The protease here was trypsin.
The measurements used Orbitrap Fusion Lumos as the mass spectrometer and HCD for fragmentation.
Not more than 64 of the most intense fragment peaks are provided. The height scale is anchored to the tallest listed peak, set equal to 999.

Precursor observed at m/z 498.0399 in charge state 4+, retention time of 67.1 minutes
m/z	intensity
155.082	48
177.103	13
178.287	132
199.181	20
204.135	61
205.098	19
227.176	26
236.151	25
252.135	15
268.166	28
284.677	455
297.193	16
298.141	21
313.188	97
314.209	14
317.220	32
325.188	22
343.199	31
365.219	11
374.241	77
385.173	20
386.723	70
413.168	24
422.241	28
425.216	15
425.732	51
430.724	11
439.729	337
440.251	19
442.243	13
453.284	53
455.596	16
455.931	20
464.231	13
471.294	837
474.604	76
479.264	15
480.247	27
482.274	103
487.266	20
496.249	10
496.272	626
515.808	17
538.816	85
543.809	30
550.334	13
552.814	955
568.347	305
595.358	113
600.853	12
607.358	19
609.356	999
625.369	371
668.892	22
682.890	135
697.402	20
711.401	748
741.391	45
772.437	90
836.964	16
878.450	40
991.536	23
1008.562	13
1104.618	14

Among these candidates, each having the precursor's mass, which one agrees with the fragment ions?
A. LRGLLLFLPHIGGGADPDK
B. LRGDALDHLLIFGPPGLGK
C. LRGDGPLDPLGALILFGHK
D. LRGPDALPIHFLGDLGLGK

B

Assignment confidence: 0.99
Explained peaks: int(GP) 155.08; int(FG-CO) 177.10; int(LL-CO) 199.18; y2 204.14; int(FG) 205.10; int(LL) 227.18; y5^2 236.15; int(GPP) 252.14; int(PGL) 268.17; y6^2 284.68; y7^2 313.19; y3 317.22; int(PGLG) 325.19; int(PPGL) 365.22; y4 374.24; y8^2 386.72; int(PPGLG) 422.24; b4-NH3 425.22; b8-H2O^2 430.72; b8^2 439.73; b4 442.24; b12^3 455.60; b12^3 iso1 455.93; y5 471.29; b13^3 474.60; int(LDHL) 479.26; b9-H2O^2 487.27; b5-NH3 496.25; b9^2 496.27; b10-H2O^2 543.81; b10^2 552.81; y6 568.35; b11^2 609.36; y7 625.37; b12^2 682.89; b13^2 711.40; b7 741.39; y8 772.44; b16^2 836.96; b8 878.45; b9 991.54; b10 1104.62